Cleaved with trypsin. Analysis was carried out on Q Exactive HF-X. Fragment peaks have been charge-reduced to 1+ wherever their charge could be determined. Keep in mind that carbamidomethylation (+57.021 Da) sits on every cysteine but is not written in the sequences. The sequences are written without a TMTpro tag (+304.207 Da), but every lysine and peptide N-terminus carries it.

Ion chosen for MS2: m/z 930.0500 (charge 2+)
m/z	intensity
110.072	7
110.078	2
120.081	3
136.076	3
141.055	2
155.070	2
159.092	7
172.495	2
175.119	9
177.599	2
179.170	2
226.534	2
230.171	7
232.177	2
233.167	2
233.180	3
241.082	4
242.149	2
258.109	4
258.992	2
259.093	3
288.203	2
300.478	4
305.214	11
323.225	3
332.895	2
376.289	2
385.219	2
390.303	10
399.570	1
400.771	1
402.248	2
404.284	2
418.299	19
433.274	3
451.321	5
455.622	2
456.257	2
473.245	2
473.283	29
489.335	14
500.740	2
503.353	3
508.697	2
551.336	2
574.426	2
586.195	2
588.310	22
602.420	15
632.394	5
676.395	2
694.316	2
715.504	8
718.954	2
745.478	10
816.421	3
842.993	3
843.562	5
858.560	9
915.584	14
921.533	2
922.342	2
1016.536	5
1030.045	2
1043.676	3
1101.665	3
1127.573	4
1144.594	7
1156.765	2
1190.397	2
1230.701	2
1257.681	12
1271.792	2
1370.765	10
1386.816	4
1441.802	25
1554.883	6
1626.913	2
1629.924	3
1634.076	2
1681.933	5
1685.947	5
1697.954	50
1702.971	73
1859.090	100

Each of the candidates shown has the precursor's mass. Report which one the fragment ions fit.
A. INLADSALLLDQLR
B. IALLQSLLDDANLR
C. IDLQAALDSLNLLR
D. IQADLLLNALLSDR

B, that is, IALLQSLLDDANLR. Per candidate, the matched b and y ions number 4 for A, 20 for B, 4 for C and 3 for D.

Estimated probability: 99%
Ions assigned:
  175.119 y1
  288.203 y2
  305.214 intact tag
  385.219 y3-17
  390.303 a1
  402.248 y3
  418.299 b1
  456.257 y4-17
  473.283 y4
  489.335 b2
  574.426 a3
  588.310 y5
  602.420 b3
  715.504 b4
  816.421 y7
  843.562 b5
  921.533 precursor-17^2
  1016.536 y9
  1043.676 b7
  1127.573 y10-17
  1144.594 y10
  1156.765 b8
  1257.681 y11
  1271.792 b9
  1370.765 y12
  1386.816 b10
  1441.802 y13
  1554.883 b12-17
  1859.090 precursor